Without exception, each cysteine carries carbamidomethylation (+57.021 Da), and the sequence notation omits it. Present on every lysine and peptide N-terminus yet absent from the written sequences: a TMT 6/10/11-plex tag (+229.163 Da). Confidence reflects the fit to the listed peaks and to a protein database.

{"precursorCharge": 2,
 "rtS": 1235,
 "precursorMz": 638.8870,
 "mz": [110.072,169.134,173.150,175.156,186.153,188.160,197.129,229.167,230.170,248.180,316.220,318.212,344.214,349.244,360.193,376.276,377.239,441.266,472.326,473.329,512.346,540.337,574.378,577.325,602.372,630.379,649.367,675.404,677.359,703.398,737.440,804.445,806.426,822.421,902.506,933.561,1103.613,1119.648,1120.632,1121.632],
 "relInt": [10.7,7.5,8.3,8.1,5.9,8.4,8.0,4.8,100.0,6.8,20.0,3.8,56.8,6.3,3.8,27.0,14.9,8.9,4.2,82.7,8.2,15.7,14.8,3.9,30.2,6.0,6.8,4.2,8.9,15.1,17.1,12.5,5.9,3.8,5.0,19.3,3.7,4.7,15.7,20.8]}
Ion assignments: y1 +K 376.276, y2 +P 473.329, y3 +T 574.378, y4 +Y 737.440, y6 +PV 933.561, b1 +N 344.214, b2 +P 441.266, b3 +V 540.337, b4 +Y 703.398, b5 +T 804.445, a1 316.220, a4 675.404, precursor-NH3++ 630.379, int(PV-CO) 169.134, int(PV) 197.129, int(PVY) 360.193, whole tag 230.170
Assignment: NPVYTPK
Confidence in the match: 0.99
PTMs: only the fixed ones
Molecular formula: C54[13C]8H99N11[15N]2O15
Monoisotopic mass: 1275.7593 Da
Mass error: +0.1 ppm
Cleavages seen: 6 of 6
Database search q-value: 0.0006
Protein's organism: Homo sapiens

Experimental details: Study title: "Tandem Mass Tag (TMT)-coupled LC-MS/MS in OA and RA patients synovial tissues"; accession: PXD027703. The sample material stems from Homo sapiens. Recorded for this sample: run type: fraction series; material: synovial tissue; mixed groups: rheumatoid arthritis pools and osteoarthritis pools; extract: high pH reversed-phase peptide fraction. Proteins were digested with trypsin. Fragmentation was carried out by HCD, with Q Exactive as the instrument.